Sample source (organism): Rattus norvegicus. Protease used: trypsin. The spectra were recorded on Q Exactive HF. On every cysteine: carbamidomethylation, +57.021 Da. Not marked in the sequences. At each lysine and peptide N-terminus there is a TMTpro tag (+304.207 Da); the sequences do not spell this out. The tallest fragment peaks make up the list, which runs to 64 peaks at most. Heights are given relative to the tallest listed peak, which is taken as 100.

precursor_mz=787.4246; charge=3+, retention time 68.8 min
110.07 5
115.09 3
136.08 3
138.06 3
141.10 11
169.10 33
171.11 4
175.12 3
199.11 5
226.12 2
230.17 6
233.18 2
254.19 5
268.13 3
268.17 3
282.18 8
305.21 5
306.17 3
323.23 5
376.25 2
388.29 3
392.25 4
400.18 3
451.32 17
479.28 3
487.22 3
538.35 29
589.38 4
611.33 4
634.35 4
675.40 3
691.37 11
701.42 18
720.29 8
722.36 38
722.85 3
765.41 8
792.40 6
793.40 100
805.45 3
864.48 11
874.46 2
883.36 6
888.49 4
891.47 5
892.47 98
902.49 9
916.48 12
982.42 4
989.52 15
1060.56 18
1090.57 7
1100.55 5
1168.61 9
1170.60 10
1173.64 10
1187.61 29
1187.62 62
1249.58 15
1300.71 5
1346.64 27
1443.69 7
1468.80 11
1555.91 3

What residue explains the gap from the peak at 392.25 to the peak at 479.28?
A residue mass of 87.03, that of serine (S), matches the observed gap of 87.03.

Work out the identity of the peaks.
451.32 y1 +K
538.35 y2 +S
701.42 y3 +Y
902.49 y5 +NS
1090.57 y7 +TS
1187.62 y8 +P
1300.71 y9 +I
1468.80 y11 +PA
392.25 b1 +S
479.28 b2 +S
722.36 b4 +DQ
793.40 b5 +A
892.47 b6 +V
989.52 b7 +P
1060.56 b8 +A
1173.64 b9 +I
1170.60 y8-NH3
874.46 b6-H2O
765.41 a5
864.48 a6
141.10 internal-PA-CO
169.10 internal-PA
171.11 internal-AV
199.11 internal-PT
268.17 internal-AVP
282.18 internal-PAI
400.18 internal-PTSN
487.22 internal-PTSNS
136.08 imm Y
305.21 intact tag

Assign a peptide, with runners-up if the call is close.
* SSDQAVPAIPTSNSYSK (confidence 99%)

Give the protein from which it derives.
Serine/threonine-protein kinase MARK2 (Mark2, O08679), residues 408 to 424.

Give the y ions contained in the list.
y1, y2, y3, y5, y7, y8, y9 and y11.

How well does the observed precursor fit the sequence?
+0.1 ppm, based on a calculated m/z of 787.4245.

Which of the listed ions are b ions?
b1, b2, b4, b5, b6, b7, b8 and b9.